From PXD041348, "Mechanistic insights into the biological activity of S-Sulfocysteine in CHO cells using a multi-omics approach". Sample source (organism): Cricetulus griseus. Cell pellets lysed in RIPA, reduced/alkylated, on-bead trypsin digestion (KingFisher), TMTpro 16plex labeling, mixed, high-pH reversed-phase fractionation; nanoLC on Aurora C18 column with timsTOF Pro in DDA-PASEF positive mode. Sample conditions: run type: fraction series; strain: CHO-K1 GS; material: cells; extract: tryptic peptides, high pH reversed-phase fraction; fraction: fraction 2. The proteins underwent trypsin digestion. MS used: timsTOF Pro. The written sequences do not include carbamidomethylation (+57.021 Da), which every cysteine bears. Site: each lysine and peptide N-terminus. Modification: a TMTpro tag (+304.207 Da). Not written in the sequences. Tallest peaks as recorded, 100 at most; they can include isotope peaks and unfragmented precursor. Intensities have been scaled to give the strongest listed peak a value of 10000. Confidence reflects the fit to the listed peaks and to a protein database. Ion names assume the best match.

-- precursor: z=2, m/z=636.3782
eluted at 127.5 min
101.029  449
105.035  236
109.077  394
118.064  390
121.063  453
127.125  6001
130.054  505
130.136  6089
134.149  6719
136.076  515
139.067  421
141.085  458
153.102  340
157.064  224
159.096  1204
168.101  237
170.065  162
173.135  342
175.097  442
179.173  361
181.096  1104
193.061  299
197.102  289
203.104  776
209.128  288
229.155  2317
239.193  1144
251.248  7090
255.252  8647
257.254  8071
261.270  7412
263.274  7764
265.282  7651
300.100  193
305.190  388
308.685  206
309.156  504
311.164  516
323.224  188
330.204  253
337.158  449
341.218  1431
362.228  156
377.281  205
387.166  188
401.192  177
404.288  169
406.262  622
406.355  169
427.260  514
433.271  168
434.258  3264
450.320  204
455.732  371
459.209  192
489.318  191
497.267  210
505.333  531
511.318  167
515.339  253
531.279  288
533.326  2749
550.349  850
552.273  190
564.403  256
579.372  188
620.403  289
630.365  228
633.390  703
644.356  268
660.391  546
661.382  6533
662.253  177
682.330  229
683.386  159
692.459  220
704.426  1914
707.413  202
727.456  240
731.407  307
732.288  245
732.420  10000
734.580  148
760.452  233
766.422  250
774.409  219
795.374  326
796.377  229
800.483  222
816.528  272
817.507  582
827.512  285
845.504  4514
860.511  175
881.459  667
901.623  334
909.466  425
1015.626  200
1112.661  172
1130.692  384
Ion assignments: y2 +PL = 229.155, y3 +T = 330.204, y4 +P = 427.260, b1 +E = 434.258, b2 +V = 533.326, b3 +Q = 661.382, b4 +A = 732.420, b5 +L = 845.504, b3-17 = 644.356, a1 = 406.262, a2 = 505.333, a3 = 633.390, a4 = 704.426, a5 = 817.507, tag reporter = 127.125, tag reporter = 130.136, tag reporter = 134.149
Best match: EVQALPTPL, probability 0.99
Modifications: only the fixed ones
Explained intensity: 42%
Cleavages seen: 7 of 8
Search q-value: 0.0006
Protein's organism: Cricetulus griseus
Termini: one end was not made by the enzyme